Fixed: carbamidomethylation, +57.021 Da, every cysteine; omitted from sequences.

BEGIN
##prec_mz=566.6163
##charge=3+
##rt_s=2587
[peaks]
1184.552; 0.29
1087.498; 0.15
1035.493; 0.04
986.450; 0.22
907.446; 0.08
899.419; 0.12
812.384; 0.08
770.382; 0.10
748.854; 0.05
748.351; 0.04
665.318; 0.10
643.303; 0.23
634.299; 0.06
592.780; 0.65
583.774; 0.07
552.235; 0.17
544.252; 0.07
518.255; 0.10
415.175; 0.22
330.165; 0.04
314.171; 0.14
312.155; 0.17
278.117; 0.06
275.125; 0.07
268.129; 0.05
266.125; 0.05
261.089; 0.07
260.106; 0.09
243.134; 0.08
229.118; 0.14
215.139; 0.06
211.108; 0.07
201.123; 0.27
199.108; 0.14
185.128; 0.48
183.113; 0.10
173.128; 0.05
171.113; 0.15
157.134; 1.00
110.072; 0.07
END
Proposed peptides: {"ALEVTPTSSFLHHQM": "99%"}
Formula: C75H116N20O23S
Theoretical neutral mass: 1696.8243 Da
Precursor mass error: +1.6 ppm
Bond coverage: 12 of 14
Organism: Homo sapiens
Precursor neutral mass: 1696.827 Da
Identified fragments: 110.072 is immonium H | 157.134 is a2 | 171.113 is internal-TP-28 | 173.128 is internal-VT-28 | 183.113 is internal-VT-18 | 185.128 is b2 | 199.108 is internal-TP | 201.123 is internal-VT | 211.108 is internal-EV-18 | 215.139 is internal-LE-28 | 229.118 is internal-EV | 243.134 is internal-LE | 260.106 is y2-18 | 261.089 is y2-17 | 266.125 is internal-HQ | 275.125 is internal-HH | 278.117 is y2 | 312.155 is internal-EVT-18 | 314.171 is b3 | 330.165 is internal-EVT | 415.175 is y3 | 544.252 is y9^2+ | 552.235 is y4 | 583.774 is y10-18^2+ | 592.780 is y10^2+ | 634.299 is y11-18^2+ | 643.303 is y11^2+ | 665.318 is y5 | 748.351 is y13-18^2+ | 748.854 is y13-18^2+ iso1 | 812.384 is y6 | 899.419 is y7 | 986.450 is y8 | 1087.498 is y9 | 1184.552 is y10

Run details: Organism(s): Homo sapiens. Peptides were fragmented with HCD.